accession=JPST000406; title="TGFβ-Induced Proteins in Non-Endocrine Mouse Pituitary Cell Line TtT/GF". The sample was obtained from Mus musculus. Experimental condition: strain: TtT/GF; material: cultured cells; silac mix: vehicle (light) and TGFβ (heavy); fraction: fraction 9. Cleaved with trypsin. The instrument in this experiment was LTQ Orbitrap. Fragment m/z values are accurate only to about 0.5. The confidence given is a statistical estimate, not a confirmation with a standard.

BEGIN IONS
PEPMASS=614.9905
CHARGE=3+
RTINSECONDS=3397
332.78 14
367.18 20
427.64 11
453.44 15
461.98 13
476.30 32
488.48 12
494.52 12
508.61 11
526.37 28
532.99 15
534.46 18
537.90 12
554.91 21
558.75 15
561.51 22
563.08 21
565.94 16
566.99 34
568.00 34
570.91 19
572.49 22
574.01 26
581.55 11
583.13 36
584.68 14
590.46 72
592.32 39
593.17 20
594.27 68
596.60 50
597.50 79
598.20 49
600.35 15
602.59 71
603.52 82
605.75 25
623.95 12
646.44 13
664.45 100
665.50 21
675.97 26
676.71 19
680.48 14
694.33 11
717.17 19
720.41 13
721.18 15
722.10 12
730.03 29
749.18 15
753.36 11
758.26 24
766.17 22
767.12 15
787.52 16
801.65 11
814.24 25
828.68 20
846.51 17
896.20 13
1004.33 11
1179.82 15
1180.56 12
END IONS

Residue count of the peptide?
17 residues in total.

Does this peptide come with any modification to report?
Yes, this peptide has a heavy SILAC label on K17.

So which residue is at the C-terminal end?
Lysine, K.

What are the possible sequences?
{"SQIFSTASDNQPTVTIK(+6.02)": "99%"}

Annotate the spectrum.
332.78 [y6++ or b6++]; 367.18 [y3+]; 476.30 [b4+]; 526.37 [b10++]; 554.91 [y10++]; 590.46 [y11++ or b11++]; 646.44 [y6-H2O+ or b6-H2O+]; 664.45 [y6+ or b6+]; 680.48 [b13-H2O++]; 730.03 [b14-H2O++]; 758.26 [y14++]

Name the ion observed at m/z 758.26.
The peak at m/z 758.26 comes from y14++, that is, the last 14 residues (FSTASDNQPTVTIK), charge 2+.

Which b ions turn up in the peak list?
b4 and b10.

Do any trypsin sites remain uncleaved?
No site was missed.

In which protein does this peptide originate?
Endoplasmic reticulum chaperone BiP (Hspa5, P20029), residues 449 to 465.